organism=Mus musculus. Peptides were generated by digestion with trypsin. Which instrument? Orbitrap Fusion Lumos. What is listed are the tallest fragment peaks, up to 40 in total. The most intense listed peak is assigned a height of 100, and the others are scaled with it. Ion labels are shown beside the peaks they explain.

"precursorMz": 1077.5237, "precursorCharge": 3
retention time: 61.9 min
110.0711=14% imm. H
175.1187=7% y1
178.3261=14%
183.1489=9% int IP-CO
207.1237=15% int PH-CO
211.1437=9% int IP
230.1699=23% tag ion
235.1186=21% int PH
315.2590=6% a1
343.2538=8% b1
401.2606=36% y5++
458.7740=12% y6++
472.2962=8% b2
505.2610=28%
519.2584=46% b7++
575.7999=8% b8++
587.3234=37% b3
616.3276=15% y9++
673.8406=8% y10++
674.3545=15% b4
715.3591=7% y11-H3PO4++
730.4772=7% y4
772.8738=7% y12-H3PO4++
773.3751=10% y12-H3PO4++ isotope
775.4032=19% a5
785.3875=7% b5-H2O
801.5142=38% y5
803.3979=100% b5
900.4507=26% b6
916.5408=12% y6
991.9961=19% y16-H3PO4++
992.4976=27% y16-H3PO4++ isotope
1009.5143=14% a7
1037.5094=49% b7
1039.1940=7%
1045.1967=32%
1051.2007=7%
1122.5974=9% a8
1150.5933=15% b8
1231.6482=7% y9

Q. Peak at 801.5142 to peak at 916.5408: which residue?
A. That is a gap of 115.0266, so it matches aspartate (D) (residue mass 115.0269).

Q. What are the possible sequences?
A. {"[+229.1629]-IEDSEPHIPLIDDT[+79.9663]DAEDDAPTK[+229.1629]R": "99%"}

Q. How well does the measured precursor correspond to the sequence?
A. Calculation gives m/z 1077.5217, hence an error of +1.8 ppm.